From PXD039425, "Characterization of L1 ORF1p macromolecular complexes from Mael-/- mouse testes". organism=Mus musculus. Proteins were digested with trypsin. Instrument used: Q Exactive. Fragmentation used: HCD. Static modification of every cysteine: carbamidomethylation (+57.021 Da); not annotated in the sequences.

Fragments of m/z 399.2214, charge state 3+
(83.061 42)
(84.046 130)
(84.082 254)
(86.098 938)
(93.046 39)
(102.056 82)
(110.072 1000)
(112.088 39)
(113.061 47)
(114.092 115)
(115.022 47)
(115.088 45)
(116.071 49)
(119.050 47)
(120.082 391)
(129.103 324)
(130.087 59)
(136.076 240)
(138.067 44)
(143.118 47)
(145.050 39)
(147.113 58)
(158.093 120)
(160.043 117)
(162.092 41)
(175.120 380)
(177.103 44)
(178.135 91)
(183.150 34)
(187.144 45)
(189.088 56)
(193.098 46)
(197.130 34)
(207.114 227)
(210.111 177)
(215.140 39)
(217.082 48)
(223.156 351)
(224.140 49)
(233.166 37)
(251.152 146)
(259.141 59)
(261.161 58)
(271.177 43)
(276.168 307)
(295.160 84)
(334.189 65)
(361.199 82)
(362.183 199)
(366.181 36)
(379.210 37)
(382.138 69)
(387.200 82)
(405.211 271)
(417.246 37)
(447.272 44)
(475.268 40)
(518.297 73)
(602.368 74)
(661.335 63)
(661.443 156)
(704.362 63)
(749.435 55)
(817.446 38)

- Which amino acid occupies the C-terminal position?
  R, that is, arginine.

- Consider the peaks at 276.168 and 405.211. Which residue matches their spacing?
  The distance between the peaks is 129.043, which fits the residue mass of glutamate (E), 129.043.

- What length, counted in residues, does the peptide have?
  Its length is 10 residues.

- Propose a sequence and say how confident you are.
  QLHIDALETR
Assignment confidence: 99%
Other possibilities: none

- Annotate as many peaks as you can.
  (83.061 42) unknown
(84.046 130) imm(E-H2O)
(84.082 254) unknown
(86.098 938) imm(L/I)
(93.046 39) unknown
(102.056 82) imm(E)
(110.072 1000) imm(H)
(112.088 39) imm(R-NH3)
(113.061 47) unknown
(114.092 115) unknown
(115.022 47) unknown
(115.088 45) unknown
(116.071 49) unknown
(119.050 47) unknown
(120.082 391) unknown
(129.103 324) unknown
(130.087 59) unknown
(136.076 240) unknown
(138.067 44) unknown
(143.118 47) unknown
(145.050 39) unknown
(147.113 58) unknown
(158.093 120) y1-NH3+
(160.043 117) unknown
(162.092 41) unknown
(175.120 380) y1+
(177.103 44) unknown
(178.135 91) unknown
(183.150 34) unknown
(187.144 45) unknown
(189.088 56) unknown
(193.098 46) unknown
(197.130 34) unknown
(207.114 227) unknown
(210.111 177) unknown
(215.140 39) unknown
(217.082 48) unknown
(223.156 351) int. LH-CO
(224.140 49) b2-H2O+
(233.166 37) unknown
(251.152 146) int. LH
(259.141 59) y2-NH3+
(261.161 58) unknown
(271.177 43) unknown
(276.168 307) y2+
(295.160 84) b5-H2O++
(334.189 65) unknown
(361.199 82) b3-H2O+
(362.183 199) b3-NH3+
(366.181 36) int. HID
(379.210 37) b3+
(382.138 69) unknown
(387.200 82) y3-H2O+
(405.211 271) y3+
(417.246 37) unknown
(447.272 44) unknown
(475.268 40) b4-NH3+
(518.297 73) y4+
(602.368 74) unknown
(661.335 63) b6-NH3+
(661.443 156) unknown
(704.362 63) y6+
(749.435 55) unknown
(817.446 38) y7+